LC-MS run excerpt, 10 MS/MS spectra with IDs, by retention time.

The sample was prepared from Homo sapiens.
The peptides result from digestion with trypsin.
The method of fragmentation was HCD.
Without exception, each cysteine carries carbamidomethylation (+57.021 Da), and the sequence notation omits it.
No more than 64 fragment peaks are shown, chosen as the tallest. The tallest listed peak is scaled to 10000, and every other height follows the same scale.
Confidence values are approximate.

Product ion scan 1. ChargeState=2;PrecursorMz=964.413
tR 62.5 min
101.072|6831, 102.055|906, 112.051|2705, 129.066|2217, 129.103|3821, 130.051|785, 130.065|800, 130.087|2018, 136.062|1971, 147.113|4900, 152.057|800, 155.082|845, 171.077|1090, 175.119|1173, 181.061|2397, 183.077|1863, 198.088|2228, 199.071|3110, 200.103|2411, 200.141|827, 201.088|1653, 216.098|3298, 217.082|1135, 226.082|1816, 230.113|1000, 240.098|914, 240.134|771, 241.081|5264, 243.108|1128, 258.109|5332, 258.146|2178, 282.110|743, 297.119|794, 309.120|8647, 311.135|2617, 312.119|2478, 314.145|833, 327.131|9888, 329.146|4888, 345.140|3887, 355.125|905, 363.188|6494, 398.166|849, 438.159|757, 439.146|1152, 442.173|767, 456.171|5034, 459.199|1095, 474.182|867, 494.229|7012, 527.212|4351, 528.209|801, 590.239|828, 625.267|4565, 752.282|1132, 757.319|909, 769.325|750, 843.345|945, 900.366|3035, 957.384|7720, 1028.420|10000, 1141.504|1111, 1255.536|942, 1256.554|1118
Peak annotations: 147.113 y1 +K; 363.188 y3 +SE; 494.229 y4 +M; 625.267 y5 +M; 843.345 y7 +SM; 900.366 y8 +G; 957.384 y9 +G; 1028.420 y10 +A; 1141.504 y11 +I; 217.082 b2 +ES; 345.140 b3 +Q; 474.182 b4 +E; 129.103 y1-H2O; 130.087 y1-NH3; 258.146 y2-H2O; 199.071 b2-H2O; 327.131 b3-H2O; 456.171 b4-H2O; 527.212 b5-H2O; 102.055 a1; 129.066 int(AG); 183.077 int(EA-H2O); 198.088 int(SQ-H2O); 200.103 int(AQ); 201.088 int(EA); 216.098 int(SQ); 230.113 int(QE-CO); 240.098 int(QE-H2O); 243.108 int(QN); 258.109 int(QE); 311.135 int(QEA-H2O); 314.145 int(AQN); 329.146 int(QEA); 101.072 imm Q
Hits:
* ESQEAQNIAGGSMMMSEK: confident

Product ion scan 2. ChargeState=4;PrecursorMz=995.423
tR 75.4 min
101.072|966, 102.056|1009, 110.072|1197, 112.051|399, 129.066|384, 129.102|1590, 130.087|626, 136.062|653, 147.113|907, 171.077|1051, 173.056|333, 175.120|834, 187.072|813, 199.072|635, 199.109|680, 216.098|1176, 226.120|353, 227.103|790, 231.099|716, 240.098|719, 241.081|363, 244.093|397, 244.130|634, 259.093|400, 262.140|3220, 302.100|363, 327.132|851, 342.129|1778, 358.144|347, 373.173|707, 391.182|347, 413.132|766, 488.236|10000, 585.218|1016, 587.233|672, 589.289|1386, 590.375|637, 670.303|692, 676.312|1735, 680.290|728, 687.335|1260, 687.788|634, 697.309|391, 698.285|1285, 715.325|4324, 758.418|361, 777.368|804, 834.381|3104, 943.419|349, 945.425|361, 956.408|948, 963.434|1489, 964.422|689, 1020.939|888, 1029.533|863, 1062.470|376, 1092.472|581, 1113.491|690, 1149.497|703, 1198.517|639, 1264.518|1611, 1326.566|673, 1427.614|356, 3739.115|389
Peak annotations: 147.113 y1 +K; 262.140 y2 +D; 391.182 y3 +E; 488.236 y4 +P; 589.289 y5 +T; 676.312 y6 +S; 777.368 y7 +T; 834.381 y8 +G; 963.434 y9 +E; 1092.472 y10 +E; 1149.497 y11 +G; 1264.518 y12 +N(deam); 244.130 b2 +KD; 715.325 b6; 943.419 b8 +PM; 956.408 b16(2+); 1020.939 b17(2+) +E; 129.102 y1-H2O; 130.087 y1-NH3; 373.173 y3-H2O; 945.425 y9-H2O; 687.788 y13-H2O(2+); 226.120 b2-H2O; 227.103 b2-NH3; 342.129 b3-NH3; 171.077 b3-H2O(2+); 585.218 b5-NH3; 697.309 b6-H2O; 687.335 a6; 173.056 int(N(deam)G); 187.072 int(GE); 199.109 int(TP); 216.098 int(SQ); 231.099 int(ET); 241.081 int(EE-H2O); 244.093 int(EN); 259.093 int(EE); 302.100 int(N(deam)GE); 358.144 int(PME); 101.072 imm Q; 102.056 imm E; 110.072 imm H
Hits:
* KDDENIPMETEETHLEETTESQQN(deam)GEEGTSTPEDK: confident

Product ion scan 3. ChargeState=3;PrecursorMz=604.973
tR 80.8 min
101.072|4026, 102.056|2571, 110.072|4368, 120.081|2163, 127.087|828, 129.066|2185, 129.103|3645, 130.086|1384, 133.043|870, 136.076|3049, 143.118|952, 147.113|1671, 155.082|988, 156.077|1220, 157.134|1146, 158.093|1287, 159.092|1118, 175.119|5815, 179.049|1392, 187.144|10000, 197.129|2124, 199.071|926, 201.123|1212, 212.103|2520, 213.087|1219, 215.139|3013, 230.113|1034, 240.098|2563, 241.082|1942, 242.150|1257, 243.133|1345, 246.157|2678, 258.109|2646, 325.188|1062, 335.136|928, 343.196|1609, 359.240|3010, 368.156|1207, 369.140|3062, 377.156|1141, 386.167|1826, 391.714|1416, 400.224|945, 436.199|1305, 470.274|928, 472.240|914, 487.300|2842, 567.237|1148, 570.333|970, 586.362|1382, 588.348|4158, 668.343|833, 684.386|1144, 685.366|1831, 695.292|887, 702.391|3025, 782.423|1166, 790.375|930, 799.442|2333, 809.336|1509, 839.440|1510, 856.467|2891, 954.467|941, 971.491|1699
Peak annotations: 175.119 y1 +R; 246.157 y2 +A; 359.240 y3 +L; 487.300 y4 +Q; 588.348 y5 +T; 702.391 y6 +N; 799.442 y7 +P; 400.224 y7(2+); 856.467 y8 +G; 971.491 y9 +N(deam); 215.139 b2 +TL; 343.196 b3 +Q; 472.240 b4 +E; 158.093 y1-NH3; 470.274 y4-NH3; 570.333 y5-H2O; 684.386 y6-H2O; 685.366 y6-NH3; 782.423 y7-NH3; 391.714 y7-NH3(2+); 839.440 y8-NH3; 954.467 y9-NH3; 197.129 b2-H2O; 325.188 b3-H2O; 187.144 a2; 127.087 int(GP-CO); 155.082 int(GP); 212.103 int(PN); 230.113 int(TQ); 240.098 int(QE-H2O); 242.150 int(LQ); 243.133 int(LE); 258.109 int(QE); 368.156 int(QEQ-H2O); 386.167 int(QEQ); 101.072 imm Q; 102.056 imm E
Hits:
* TLQEQLEN(deam)GPNTQLAR: confident

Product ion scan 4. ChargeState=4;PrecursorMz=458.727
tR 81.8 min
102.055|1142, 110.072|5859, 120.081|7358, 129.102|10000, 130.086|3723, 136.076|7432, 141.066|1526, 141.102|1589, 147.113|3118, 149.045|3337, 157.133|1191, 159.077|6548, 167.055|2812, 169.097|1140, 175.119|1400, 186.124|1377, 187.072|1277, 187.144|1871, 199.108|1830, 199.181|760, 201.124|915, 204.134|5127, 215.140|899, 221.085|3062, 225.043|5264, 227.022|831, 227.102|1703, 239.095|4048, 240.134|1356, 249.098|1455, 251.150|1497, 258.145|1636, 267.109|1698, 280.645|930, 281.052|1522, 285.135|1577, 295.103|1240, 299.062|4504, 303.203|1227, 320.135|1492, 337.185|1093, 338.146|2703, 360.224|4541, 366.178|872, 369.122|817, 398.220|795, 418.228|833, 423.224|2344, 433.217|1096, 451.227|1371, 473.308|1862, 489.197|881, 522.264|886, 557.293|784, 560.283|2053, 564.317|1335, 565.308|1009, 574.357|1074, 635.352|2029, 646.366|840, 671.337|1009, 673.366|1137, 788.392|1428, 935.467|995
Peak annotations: 147.113 y1 +K; 423.224 y3 +FE; 560.283 y4 +H; 280.645 y4(2+); 673.366 y5 +L; 337.185 y5(2+); 788.392 y6 +D; 935.467 y7 +F; 187.072 b2 +DA; 557.293 b5 +IKE; 671.337 b6 +N; 129.102 y1-H2O; 130.086 y1-NH3; 258.145 y2-H2O; 159.077 a2; 366.178 int(DLH); 398.220 int(LHF); 489.197 int(PEFD); 102.055 imm E; 110.072 imm H; 120.081 imm F
Hits:
* DAIKENPEFDLHFEK: confident

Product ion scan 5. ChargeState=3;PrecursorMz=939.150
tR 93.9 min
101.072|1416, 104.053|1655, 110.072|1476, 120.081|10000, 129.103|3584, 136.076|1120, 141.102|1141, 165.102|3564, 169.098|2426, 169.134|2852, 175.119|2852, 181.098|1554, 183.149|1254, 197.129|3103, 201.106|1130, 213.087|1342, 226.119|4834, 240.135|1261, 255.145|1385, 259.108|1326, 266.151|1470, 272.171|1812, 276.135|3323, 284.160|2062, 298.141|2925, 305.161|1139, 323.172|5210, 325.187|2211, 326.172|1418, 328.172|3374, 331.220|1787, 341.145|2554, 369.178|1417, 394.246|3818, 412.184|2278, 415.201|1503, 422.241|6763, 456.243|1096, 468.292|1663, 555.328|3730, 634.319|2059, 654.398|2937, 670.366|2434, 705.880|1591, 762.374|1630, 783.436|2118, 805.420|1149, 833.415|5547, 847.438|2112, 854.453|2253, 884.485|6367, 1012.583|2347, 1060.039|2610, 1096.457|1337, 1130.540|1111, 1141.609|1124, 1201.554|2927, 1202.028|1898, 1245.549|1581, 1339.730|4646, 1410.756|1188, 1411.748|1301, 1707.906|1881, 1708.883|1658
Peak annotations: 175.119 y1 +R; 272.171 y2 +P; 468.292 y4 +PV; 555.328 y5 +S; 654.398 y6 +V; 783.436 y7 +E; 884.485 y8 +T; 1012.583 y9 +K; 1141.609 y10 +E; 1339.730 y12 +PT; 670.366 y12(2+); 1410.756 y13 +A; 705.880 y13(2+); 1707.906 y16 +PAE; 854.453 y16(2+); 1060.039 y20(2+); 847.438 y24(3+); 276.135 b2 +FQ; 255.145 y2-NH3; 259.108 b2-NH3; 240.135 int(APA); 266.151 int(VSP-H2O); 284.160 int(VSP); 298.141 int(PAE); 323.172 int(QPP); 325.187 int(PQV); 341.145 int(PDQ); 369.178 int(APAE); 412.184 int(PDQA); 422.241 int(PPQV); 456.243 int(PTEK); 634.319 int(PPQVPD); 101.072 imm Q; 120.081 imm F; 1411.748 y13 isotope
Hits:
* FQPPQVPDQAPAEAPTEKTEVSPVPR: confident

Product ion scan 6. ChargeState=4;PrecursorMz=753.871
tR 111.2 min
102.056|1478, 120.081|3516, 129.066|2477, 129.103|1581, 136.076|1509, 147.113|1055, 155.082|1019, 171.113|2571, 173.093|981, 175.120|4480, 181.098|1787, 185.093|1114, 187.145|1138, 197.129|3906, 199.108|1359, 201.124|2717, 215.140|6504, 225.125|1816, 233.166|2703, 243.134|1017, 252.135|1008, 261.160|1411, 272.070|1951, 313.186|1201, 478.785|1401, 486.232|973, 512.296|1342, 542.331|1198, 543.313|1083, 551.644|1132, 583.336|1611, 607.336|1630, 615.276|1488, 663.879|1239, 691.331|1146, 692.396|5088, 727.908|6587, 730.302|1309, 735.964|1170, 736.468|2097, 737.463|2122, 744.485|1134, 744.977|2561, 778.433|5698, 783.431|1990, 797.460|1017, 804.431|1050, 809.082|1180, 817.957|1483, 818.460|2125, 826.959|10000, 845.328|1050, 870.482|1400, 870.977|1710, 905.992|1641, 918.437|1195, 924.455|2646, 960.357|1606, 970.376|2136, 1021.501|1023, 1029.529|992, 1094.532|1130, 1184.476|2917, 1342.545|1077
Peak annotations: 175.120 y1 +R; 478.785 y9(2+); 543.313 y10(2+) +E; 607.336 y11(2+) +Q; 663.879 y12(2+) +L; 692.396 y13(2+) +G; 727.908 y14(2+) +A; 778.433 y15(2+) +T; 826.959 y16(2+) +P; 551.644 y16(3+); 870.482 y17(2+) +S; 905.992 y18(2+) +A; 809.082 y23(3+); 243.134 b2 +EL; 512.296 y4-NH3; 583.336 y5-NH3; 797.460 y7-NH3; 817.957 y16-H2O(2+); 225.125 b2-H2O; 970.376 b8-H2O; 1184.476 b10-H2O; 1342.545 b12-H2O; 102.056 a1; 215.140 a2; 129.066 int(AG); 155.082 int(TA-H2O); 171.113 int(GL); 173.093 int(TA); 181.098 int(PT-H2O); 185.093 int(SP); 199.108 int(PT); 486.232 int(RDVD); 818.460 y16-H2O(2+) isotope; 870.977 y17(2+) isotope
Hits:
* ELDDDERDVDASPTAGLQEAATLAPTRR: probable

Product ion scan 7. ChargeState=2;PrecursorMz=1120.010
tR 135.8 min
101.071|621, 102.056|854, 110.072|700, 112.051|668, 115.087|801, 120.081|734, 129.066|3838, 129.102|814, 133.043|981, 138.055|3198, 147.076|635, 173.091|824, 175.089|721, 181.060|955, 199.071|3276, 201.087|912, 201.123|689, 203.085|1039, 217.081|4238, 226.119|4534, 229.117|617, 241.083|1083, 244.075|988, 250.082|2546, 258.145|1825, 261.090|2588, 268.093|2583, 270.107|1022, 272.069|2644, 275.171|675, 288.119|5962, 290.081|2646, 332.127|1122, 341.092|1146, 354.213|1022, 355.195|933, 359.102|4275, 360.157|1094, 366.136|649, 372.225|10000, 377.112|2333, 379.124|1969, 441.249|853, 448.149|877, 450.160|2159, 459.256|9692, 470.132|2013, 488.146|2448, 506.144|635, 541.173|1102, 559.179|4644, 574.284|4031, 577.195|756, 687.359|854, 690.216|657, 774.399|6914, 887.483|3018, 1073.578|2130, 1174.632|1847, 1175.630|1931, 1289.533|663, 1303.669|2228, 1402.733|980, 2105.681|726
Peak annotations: 275.171 y2 +QK; 372.225 y3 +P; 459.256 y4 +S; 574.284 y5 +D; 774.399 y7 +SI; 887.483 y8 +I; 1073.578 y10 +SV; 1174.632 y11 +T; 1303.669 y12 +E; 1402.733 y13 +V; 290.081 b2 +EC; 377.112 b3 +S; 577.195 b5 +EA; 129.102 y1-H2O; 258.145 y2-NH3; 354.213 y3-H2O; 355.195 y3-NH3; 441.249 y4-H2O; 272.069 b2-H2O; 359.102 b3-H2O; 488.146 b4-H2O; 559.179 b5-H2O; 690.216 b6-H2O; 102.056 a1; 173.091 int(EA-CO); 175.089 int(AM-CO); 199.071 int(SE-H2O); 201.087 int(EA); 201.123 int(IS); 203.085 int(AM); 217.081 int(SE); 226.119 int(PQ); 229.117 int(EV); 261.090 int(ME); 270.107 int(SEA-H2O); 288.119 int(SEA); 332.127 int(EAM); 360.157 int(MEV); 448.149 int(CSEA); 101.071 imm Q; 133.043 imm C(cam); 1175.630 y11 isotope
Hits:
* ECSEAMEVETSVISIDSPQK: confident

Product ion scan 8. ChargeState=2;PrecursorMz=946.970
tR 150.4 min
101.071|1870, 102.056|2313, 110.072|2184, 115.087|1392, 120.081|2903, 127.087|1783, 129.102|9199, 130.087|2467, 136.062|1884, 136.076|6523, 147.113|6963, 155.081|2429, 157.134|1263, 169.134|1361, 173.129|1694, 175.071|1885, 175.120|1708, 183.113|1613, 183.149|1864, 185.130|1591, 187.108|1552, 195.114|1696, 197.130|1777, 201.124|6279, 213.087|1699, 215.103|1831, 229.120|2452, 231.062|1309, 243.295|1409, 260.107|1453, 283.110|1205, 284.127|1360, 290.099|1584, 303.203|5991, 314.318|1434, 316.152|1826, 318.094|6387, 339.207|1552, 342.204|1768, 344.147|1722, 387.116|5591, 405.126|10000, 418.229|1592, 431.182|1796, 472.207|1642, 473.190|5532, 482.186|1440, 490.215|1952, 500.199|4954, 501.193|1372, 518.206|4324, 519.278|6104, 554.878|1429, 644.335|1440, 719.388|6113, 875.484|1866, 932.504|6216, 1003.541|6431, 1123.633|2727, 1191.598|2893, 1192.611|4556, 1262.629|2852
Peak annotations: 147.113 y1 +K; 303.203 y3 +GV; 418.229 y4 +N(deam); 519.278 y5 +T; 719.388 y7 +TV; 875.484 y9 +GV; 932.504 y10 +G; 1003.541 y11 +A; 1191.598 y13 +GM; 1262.629 y14 +A; 175.071 b2 +SS; 290.099 b3 +D; 405.126 b4 +D; 518.206 b5 +L; 129.102 y1-H2O; 130.087 y1-NH3; 387.116 b4-H2O; 500.199 b5-H2O; 490.215 a5; 157.134 int(LA-CO); 173.129 int(VT-CO); 183.113 int(VT-H2O); 185.130 int(LA); 201.124 int(VT); 229.120 int(DL); 231.062 int(DD); 260.107 int(AGM); 316.152 int(VTN(deam)); 318.094 int(SDD); 342.204 int(DLL); 344.147 int(DDL)
Hits:
* SSDDLLAGMAGGVTVTN(deam)GVK: confident

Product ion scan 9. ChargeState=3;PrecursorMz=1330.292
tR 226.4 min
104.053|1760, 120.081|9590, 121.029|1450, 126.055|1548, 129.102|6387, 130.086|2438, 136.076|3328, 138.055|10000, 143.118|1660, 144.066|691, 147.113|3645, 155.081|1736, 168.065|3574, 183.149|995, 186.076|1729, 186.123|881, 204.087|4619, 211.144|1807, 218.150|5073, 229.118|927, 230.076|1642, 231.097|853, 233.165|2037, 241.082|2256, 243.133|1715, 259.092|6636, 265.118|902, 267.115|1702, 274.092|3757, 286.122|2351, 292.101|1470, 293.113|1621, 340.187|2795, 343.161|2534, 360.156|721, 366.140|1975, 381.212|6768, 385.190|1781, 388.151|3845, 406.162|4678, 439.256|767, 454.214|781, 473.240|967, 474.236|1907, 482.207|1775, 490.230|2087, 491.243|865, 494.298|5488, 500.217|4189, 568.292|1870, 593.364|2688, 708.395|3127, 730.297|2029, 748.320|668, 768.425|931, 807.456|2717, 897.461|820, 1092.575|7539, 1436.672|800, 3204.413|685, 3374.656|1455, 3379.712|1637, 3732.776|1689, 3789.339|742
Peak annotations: 147.113 y1 +K; 218.150 y2 +A; 381.212 y3 +Y; 494.298 y4 +L; 593.364 y5 +V; 708.395 y6 +D; 807.456 y7 +V; 1092.575 y10 +PGM; 1436.672 y13 +NDD; 259.092 b2 +EE; 406.162 b3 +F; 748.320 b6 +IND; 129.102 y1-H2O; 130.086 y1-NH3; 241.082 b2-H2O; 388.151 b3-H2O; 730.297 b6-H2O; 231.097 a2; 155.081 int(PG); 183.149 int(PL-CO); 186.123 int(GK); 211.144 int(PL); 229.118 int(DI); 230.076 int(ND); 243.133 int(LE); 265.118 int(EY-CO); 286.122 int(PGM); 293.113 int(EY); 340.187 int(PLE); 343.161 int(IND); 360.156 int(VEM); 385.190 int(PGMV); 439.256 int(PLEV); 490.230 int(FIND); 500.217 int(PGMVD); 104.053 imm M; 120.081 imm F; 136.076 imm Y
Hits:
* EEFINDISGGKPLEVEMAGIEYMNDDPGMVDVLYAK: probable

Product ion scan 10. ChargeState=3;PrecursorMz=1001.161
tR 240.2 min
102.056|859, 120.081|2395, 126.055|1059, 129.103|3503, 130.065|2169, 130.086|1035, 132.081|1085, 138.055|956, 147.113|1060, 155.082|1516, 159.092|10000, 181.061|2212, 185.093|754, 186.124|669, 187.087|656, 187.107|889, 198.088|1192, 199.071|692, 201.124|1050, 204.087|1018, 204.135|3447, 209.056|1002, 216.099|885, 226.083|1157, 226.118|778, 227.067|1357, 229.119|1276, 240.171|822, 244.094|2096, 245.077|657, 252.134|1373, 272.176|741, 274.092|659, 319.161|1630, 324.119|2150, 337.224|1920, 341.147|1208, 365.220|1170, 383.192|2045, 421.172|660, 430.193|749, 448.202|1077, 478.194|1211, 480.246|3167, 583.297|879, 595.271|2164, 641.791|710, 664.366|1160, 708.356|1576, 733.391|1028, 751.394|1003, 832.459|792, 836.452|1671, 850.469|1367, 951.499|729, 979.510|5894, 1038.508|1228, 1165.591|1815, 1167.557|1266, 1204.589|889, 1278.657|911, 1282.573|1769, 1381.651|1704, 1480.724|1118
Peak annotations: 147.113 y1 +K; 204.135 y2 +G; 319.161 y3 +D; 448.202 y4 +E; 595.271 y5 +F; 708.356 y6 +L; 836.452 y7 +K; 1038.508 y9 +SD; 1167.557 y10 +E; 1282.573 y11 +D; 641.791 y11(2+); 1381.651 y12 +V; 1480.724 y13 +V; 244.094 b2 +QD; 341.147 b3 +P; 129.103 y1-H2O; 130.086 y1-NH3; 186.124 y2-H2O; 187.107 y2-NH3; 430.193 y4-H2O; 226.083 b2-H2O; 227.067 b2-NH3; 324.119 b3-NH3; 421.172 b4-NH3; 478.194 b5-NH3; 1204.589 b12-H2O; 216.099 a2; 155.082 int(PG); 201.124 int(ID-CO); 229.119 int(ID); 245.077 int(DE); 252.134 int(PPG); 365.220 int(PPGI); 383.192 int(PGID); 480.246 int(PPGID); 102.056 imm E; 120.081 imm F; 159.092 imm W
Hits:
* QDPPGIDLASVEWLVVDESDKLFEDGK: confident